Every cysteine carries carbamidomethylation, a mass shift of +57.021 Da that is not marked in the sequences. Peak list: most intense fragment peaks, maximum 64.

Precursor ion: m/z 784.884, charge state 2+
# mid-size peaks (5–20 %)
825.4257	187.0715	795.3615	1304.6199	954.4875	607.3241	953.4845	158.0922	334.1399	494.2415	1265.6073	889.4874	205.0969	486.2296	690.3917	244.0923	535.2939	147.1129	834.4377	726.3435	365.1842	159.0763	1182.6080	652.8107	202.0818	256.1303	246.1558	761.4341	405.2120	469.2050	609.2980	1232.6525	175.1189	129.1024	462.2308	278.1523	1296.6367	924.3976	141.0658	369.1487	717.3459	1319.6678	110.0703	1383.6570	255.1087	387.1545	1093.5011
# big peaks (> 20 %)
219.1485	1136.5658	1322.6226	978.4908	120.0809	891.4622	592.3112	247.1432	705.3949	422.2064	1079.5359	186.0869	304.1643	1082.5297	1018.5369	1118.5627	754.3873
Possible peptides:
#1 VFGEGTSGELGLGSMK (confidence 99%)
Molecular formula: C67H109N17O24S
Bond coverage: 14 of 15
Neutral mass: 1567.753 Da
Peptide ends: one end was not made by the enzyme
Assigned peaks: 147.1129 y1 +K; 278.1523 y2 +M; 365.1842 y3 +S; 422.2064 y4 +G; 535.2939 y5 +L; 592.3112 y6 +G; 705.3949 y7 +L; 834.4377 y8 +E; 891.4622 y9 +G; 978.4908 y10 +S; 1079.5359 y11 +T; 1136.5658 y12 +G; 1265.6073 y13 +E; 1322.6226 y14 +G; 247.1432 b2 +VF; 304.1643 b3 +G; 129.1024 y1-H2O; 1304.6199 y14-H2O; 652.8107 y14-H2O++; 726.3435 y15-H2O++; 219.1485 a2; 141.0658 int(GT-H2O); 159.0763 int(GT); 187.0715 int(GE); 205.0969 int(FG); 244.0923 int(GEG); 334.1399 int(FGE); 120.0809 imm F

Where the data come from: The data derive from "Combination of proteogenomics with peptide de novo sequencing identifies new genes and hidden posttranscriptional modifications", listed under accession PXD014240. The sample was taken from Sordaria macrospora. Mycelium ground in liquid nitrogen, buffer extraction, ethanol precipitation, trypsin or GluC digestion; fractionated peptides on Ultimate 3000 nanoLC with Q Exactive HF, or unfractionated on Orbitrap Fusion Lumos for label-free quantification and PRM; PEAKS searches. Sample details: strain: R19027 (wild type); genotype: wild type; genome: PRJNA391581; material: mycelium; time: 7 days; medium: BMM liquid medium; method: trypsin digestion, pH 8. Enzyme used for proteolysis: trypsin.